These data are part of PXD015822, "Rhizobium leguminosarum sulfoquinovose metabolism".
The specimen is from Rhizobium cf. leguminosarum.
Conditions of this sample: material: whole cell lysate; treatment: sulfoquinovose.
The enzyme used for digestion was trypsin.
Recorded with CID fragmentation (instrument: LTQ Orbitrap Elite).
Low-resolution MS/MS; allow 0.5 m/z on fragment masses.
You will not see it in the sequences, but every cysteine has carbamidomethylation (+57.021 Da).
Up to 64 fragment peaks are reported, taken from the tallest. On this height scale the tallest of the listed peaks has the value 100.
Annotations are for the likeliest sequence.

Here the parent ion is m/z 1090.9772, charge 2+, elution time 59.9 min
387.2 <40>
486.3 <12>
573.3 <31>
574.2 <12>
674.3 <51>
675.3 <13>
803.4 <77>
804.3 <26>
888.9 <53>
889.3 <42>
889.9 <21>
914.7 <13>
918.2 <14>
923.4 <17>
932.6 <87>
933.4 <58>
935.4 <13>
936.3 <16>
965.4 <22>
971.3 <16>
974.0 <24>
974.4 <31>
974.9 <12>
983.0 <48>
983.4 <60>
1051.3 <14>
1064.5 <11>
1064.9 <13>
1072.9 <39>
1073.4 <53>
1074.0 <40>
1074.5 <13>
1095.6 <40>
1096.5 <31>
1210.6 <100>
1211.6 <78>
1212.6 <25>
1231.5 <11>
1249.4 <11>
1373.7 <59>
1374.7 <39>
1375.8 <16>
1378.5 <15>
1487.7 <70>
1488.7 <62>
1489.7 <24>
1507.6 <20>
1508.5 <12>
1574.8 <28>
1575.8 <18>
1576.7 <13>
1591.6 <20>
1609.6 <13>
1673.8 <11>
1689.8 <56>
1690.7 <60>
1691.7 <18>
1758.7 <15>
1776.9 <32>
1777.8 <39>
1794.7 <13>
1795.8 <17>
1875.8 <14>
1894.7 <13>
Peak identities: b(4)-H2O or y(3) = 387.2, y(4) = 486.3, y(5) = 573.3, y(5) M+1 = 574.2, y(6) = 674.3, y(7) = 803.4, y(7) M+1 = 804.3, y(15)²⁺ = 888.9, y(16)-H2O²⁺ = 923.4, y(8) or y(16)²⁺ = 932.6, b(9) = 971.3, y(17)-H2O²⁺ = 974.0, y(17)²⁺ = 983.4, y(9) = 1095.6, y(9) M+1 = 1096.5, y(10) = 1210.6, y(10) M+1 = 1211.6, b(11)-H2O = 1231.5, b(11) = 1249.4, y(11) = 1373.7, y(11) M+1 = 1374.7, b(12) = 1378.5, y(12) = 1488.7, y(12) M+1 = 1489.7, b(13) = 1507.6, b(13) M+1 = 1508.5, b(14)-NH3 = 1591.6, y(14) = 1689.8, y(14) M+1 = 1690.7, y(15) = 1776.9, b(16) = 1794.7, b(16) M+1 = 1795.8, b(17)-H2O = 1875.8
Plausible peptides:
1) SETSSNSN(deam)YDYEETSVVLR (confidence 0.75)
2) SETSSN(deam)SNYDYEETSVVLR (confidence 0.20)
These differ only in where the modification sits.
From protein: Outer membrane protein assembly factor BamA (bamA, A0A7Y2R3Z4)